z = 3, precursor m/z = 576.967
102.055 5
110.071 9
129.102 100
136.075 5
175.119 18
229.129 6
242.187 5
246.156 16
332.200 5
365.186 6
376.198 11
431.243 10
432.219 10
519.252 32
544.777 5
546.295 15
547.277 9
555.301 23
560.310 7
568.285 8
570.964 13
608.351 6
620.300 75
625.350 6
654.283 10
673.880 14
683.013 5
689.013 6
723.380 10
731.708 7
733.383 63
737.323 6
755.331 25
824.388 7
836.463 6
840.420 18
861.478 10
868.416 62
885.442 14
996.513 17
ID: (-17.03)-QQREETLKLTSGEAR, 0.99
Formula: C71H121N23O27; Protein: ATP:guanido phosphotransferase (Amuc_0058, B2ULB5); Position in protein: 47-61; Precursor neutral mass: 1727.879 Da
Explained peaks:
imm. E: 102.06
y1+: 175.12
y2-NH3+: 229.13
int(LK): 242.19
y2+: 246.16
y8++: 431.24
y4+: 432.22
y5+: 519.25
b9-H2O++: 546.30
b9++: 555.30
p-H2O+++: 570.96
y6+: 620.30
b5+: 654.28
y7+: 733.38
b6-H2O+: 737.32
b6+: 755.33
a7+: 840.42
y8+: 861.48
b7+: 868.42
b8+: 996.51

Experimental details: organism=Akkermansia muciniphila ATCC BAA-835. Sample conditions: strain: MucT (ATCC BAA-835); material: cells; medium: basal medium; treatment: vehicle control; time: 21 h. Proteolysis was carried out with trypsin. Instrument: Orbitrap Exploris 480; fragmentation: HCD.